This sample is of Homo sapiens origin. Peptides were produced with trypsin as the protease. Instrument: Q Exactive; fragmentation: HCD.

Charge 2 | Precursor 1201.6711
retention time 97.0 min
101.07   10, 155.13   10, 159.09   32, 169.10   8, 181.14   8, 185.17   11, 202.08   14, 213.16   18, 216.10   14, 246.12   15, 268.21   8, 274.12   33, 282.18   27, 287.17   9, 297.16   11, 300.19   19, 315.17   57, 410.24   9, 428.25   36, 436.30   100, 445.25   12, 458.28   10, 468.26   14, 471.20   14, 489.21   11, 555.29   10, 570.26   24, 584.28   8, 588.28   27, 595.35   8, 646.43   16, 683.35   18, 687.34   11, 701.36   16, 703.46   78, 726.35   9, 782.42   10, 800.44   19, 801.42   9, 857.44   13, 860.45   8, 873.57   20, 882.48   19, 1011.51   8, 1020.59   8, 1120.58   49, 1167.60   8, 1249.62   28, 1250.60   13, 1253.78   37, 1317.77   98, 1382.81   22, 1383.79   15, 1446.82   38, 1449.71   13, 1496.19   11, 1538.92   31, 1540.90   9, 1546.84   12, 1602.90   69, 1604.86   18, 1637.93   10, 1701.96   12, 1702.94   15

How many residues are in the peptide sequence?
It has 23 residues.

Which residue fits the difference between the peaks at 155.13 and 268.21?
Gap of 113.08 observed, consistent with residue mass 113.08 for leucine or isoleucine (L/I).

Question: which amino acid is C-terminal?
Lysine, K.

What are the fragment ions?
[(101.07, "imm Q"), (155.13, "y1"), (159.09, "imm W"), (169.10, "internal PA"), (185.17, "a2"), (213.16, "b2"), (216.10, "internal SQ"), (246.12, "internal SW-CO"), (268.21, "y2"), (274.12, "internal SW"), (282.18, "b3-H2O"), (297.16, "internal SQV-H2O"), (300.19, "b3"), (315.17, "internal SQV"), (436.30, "y4"), (468.26, "b4-H2O"), (489.21, "internal SWSQ"), (555.29, "b5-H2O"), (683.35, "b6-H2O"), (701.36, "b6"), (703.46, "y7"), (782.42, "b7-H2O"), (800.44, "b7"), (873.57, "y9"), (1253.78, "y13-CH4SO"), (1317.77, "y13"), (1382.81, "y14-CH4SO"), (1446.82, "y14"), (1538.92, "y16-CH4SO"), (1602.90, "y16"), (1701.96, "y17")]

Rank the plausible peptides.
{"IVSWSQVGVEPSIM(ox)GIGPIPAIK(+8)": "firm, 99%"}

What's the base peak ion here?
The signal at m/z 436.30 is annotated y4: the last 4 residues (PAIK), charge 1+.